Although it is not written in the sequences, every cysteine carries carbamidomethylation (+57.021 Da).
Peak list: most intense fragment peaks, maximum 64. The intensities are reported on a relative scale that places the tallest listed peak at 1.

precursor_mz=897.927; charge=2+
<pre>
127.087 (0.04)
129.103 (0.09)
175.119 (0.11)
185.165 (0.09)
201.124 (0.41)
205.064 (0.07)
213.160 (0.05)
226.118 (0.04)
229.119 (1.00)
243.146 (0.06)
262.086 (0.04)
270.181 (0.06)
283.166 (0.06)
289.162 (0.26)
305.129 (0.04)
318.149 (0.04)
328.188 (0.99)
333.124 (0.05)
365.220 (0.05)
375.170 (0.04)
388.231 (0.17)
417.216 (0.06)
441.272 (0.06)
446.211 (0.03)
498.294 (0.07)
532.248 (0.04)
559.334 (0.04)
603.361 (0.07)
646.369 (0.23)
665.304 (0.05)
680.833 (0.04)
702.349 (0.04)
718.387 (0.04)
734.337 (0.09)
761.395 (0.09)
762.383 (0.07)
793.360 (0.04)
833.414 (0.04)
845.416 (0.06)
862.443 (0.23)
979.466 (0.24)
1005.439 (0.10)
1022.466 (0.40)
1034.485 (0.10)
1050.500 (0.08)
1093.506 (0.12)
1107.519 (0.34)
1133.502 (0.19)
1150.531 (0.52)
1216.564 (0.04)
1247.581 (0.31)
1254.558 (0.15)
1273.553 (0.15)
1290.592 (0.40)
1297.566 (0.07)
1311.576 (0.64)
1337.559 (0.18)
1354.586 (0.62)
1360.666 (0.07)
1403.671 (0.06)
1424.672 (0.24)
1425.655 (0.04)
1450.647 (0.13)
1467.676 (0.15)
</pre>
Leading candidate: DIVIGM(+15.99)GACTDSK(+43.01)VNR
Match confidence: 0.90
Elemental formula: C71H123N23O27S2; Intensity explained: 69%; Cleavages seen: 14 of 15; Taxon: Enterobacter cloacae; Order not shown by the fragments: D1-I2
Peak annotations: 175.119 = y1, 185.165 = int(IV-CO), 201.124 = a2, 205.064 = int(GM(+15.99)), 213.160 = int(IV), 229.119 = b2, 262.086 = int(CT), 270.181 = int(VIG), 289.162 = y2, 318.149 = int(IGM(+15.99)), 328.188 = b3, 333.124 = int(ACT), 375.170 = int(IGM(+15.99)G), 388.231 = y3, 417.216 = int(VIGM(+15.99)), 441.272 = b4, 498.294 = b5, 559.334 = y4, 646.369 = y5, 702.349 = b7, 734.337 = y13 2+, 761.395 = y6, 845.416 = y7-NH3, 862.443 = y7, 1005.439 = y8-NH3, 1022.466 = y8, 1093.506 = y9, 1133.502 = y10-NH3, 1150.531 = y10, 1290.592 = y12-CH4SO, 1297.566 = y11, 1337.559 = y12-NH3, 1354.586 = y12, 1403.671 = y13-CH4SO, 1450.647 = y13-NH3, 1467.676 = y13

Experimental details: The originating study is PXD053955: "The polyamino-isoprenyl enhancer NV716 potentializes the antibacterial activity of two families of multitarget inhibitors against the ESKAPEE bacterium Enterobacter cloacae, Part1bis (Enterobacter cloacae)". Species of origin: Enterobacter cloacae. Sample details: strain: ATCC 23355; material: cell lysate; extract: streptavidin enrichment of click-labelled proteins. Enzymatic digestion was performed using trypsin. Note that the instrument was Q Exactive Plus. Processing: isotope clusters collapsed and converted to charge 1; other peaks left as measured.